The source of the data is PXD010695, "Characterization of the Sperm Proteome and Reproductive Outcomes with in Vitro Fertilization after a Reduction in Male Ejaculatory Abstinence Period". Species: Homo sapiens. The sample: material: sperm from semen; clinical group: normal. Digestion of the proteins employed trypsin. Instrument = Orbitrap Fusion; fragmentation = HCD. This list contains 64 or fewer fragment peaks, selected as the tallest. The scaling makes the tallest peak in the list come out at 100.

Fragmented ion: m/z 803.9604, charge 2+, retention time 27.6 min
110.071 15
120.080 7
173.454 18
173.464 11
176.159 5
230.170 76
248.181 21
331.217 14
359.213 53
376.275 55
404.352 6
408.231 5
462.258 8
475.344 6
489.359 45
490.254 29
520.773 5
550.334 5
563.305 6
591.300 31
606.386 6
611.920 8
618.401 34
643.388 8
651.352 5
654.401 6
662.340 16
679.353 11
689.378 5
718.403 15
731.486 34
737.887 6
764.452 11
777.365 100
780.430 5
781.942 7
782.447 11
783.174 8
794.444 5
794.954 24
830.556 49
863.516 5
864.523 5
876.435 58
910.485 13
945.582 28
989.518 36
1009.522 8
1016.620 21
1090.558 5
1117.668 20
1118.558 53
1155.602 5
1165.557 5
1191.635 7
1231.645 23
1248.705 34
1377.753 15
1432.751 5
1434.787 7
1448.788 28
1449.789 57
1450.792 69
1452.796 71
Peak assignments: 230.170 whole tag | 331.217 a1 | 359.213 b1 | 376.275 y1 | 462.258 a2 | 489.359 y2 | 490.254 b2 | 550.334 y8-H2O++ | 563.305 a3 | 591.300 b3 | 618.401 y3 | 662.340 b4 | 731.486 y4 | 777.365 b5 | 794.954 precursor-H2O++ | 830.556 y5 | 876.435 b6 | 945.582 y6 | 989.518 b7 | 1016.620 y7 | 1090.558 a8 | 1117.668 y8 | 1118.558 b8 | 1231.645 b9 | 1248.705 y9
ID: [TMT6plex]-EMTADVIELK[TMT6plex]
Estimated confidence: confident
Runners-up: n/a
PTMs: a TMT 6/10/11-plex tag on the N-terminus and a TMT 6/10/11-plex tag on K10
Chemical formula: C65[13C]8H125N13[15N]2O22S
Precursor mass error: +0.6 ppm
Matched intensity: 62%
Backbone bonds with an ion: 9 of 9
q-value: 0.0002
Protein's organism: Homo sapiens